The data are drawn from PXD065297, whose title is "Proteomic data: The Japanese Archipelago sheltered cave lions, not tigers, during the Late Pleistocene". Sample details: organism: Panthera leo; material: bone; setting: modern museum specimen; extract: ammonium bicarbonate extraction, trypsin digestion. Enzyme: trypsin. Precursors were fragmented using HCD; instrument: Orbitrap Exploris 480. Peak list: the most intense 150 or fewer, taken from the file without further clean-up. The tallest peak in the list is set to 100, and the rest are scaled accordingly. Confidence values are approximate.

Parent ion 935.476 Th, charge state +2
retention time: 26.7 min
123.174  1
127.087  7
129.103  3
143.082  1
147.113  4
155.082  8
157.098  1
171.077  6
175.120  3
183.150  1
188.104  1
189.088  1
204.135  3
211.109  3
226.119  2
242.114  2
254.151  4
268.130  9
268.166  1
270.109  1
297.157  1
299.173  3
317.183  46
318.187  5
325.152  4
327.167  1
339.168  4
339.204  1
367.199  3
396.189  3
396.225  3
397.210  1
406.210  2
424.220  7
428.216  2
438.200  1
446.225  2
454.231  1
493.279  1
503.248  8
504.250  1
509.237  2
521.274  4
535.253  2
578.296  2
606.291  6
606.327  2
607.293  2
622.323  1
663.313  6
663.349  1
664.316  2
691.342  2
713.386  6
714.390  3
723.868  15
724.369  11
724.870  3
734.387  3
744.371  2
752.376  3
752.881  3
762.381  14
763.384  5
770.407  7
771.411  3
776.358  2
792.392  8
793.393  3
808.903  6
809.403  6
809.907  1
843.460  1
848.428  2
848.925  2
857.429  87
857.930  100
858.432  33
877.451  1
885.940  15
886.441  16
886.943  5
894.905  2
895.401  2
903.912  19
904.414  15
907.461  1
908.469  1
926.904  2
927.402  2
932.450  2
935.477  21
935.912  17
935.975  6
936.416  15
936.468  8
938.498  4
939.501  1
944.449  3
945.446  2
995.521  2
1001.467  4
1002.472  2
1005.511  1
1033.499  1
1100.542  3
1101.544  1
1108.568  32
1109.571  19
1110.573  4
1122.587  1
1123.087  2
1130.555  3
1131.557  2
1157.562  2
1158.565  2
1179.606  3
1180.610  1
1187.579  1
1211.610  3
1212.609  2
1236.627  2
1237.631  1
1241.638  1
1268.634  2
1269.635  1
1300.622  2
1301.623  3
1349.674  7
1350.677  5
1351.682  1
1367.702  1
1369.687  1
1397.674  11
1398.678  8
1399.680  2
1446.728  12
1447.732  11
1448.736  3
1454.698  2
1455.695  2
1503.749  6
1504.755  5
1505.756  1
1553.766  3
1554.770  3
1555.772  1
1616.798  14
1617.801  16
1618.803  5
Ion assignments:
147.113 y1 +K
204.135 y2 +G
317.183 y3 +P(+15.99)
446.225 y4 +E
503.248 y5 +G
713.386 y7 +PL
770.407 y8 +G
938.498 y10 +PA
995.521 y11 +G
1108.568 y12 +P(+15.99)
1179.606 y13 +A
1236.627 y14 +G
1349.674 y15 +P(+15.99)
1446.728 y16 +P
723.868 y16(2+)
1503.749 y17 +G
752.376 y17(2+)
1616.798 y18 +P(+15.99)
808.903 y18(2+)
857.429 y19(2+) +P
885.940 y20(2+) +G
157.098 b2 +VG
254.151 b3 +P
367.199 b4 +P(+15.99)
424.220 b5 +G
521.274 b6 +P
691.342 b8 +P(+15.99)G
762.381 b9 +A
932.450 b11 +P(+15.99)G
1100.542 b13 +PA
1157.562 b14 +G
1367.702 b16 +PL
1553.766 b18 +GE
299.173 y3-18
428.216 y4-18
848.428 y19-18(2+)
406.210 b5-18
744.371 b9-18
129.103 a2
339.204 a4
396.225 a5
493.279 a6
663.349 a8
734.387 a9
935.477 parent(2+)
127.087 internal GP-28
143.082 internal P(+15.99)G-28
155.082 internal GP
171.077 internal P(+15.99)G
211.109 internal PP(+15.99)
226.119 internal GPA
242.114 internal P(+15.99)GA
268.130 internal GPP(+15.99)
268.166 internal GPL
325.152 internal GPP(+15.99)G
339.168 internal PP(+15.99)GA
396.189 internal P(+15.99)GPAG
397.210 internal PLGE
438.200 internal P(+15.99)GPP(+15.99)G
509.237 internal P(+15.99)GPP(+15.99)GA
535.253 internal PP(+15.99)GPP(+15.99)G
318.187 y3 M+1
504.250 y5 M+1
714.390 y7 M+1
724.369 y16(2+) M+1
724.870 y16(2+) M+2
752.881 y17(2+) M+1
763.384 b9 M+1
771.411 y8 M+1
809.403 y18(2+) M+1
809.907 y18(2+) M+2
848.925 y19-18(2+) M+1
857.930 y19(2+) M+1
858.432 y19(2+) M+2
886.441 y20(2+) M+1
886.943 y20(2+) M+2
935.975 parent(2+) M+1
939.501 y10 M+1
1101.544 b13 M+1
1109.571 y12 M+1
1110.573 y12 M+2
1158.565 b14 M+1
1180.610 y13 M+1
1237.631 y14 M+1
1350.677 y15 M+1
1351.682 y15 M+2
1447.732 y16 M+1
1448.736 y16 M+2
1504.755 y17 M+1
1505.756 y17 M+2
1554.770 b18 M+1
1555.772 b18 M+2
1617.801 y18 M+1
1618.803 y18 M+2
Putative peptide: VGPP(+15.99)GPP(+15.99)GAP(+15.99)GPAGPLGEP(+15.99)GK (0.90)
Modified residues: oxidation on P4, oxidation on P7, oxidation on P10 and oxidation on P19
Calculated monoisotopic mass: 1868.9268 Da
Explained intensity: 78%
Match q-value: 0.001
Residues whose order the peaks leave open: P12-A13, P15-L16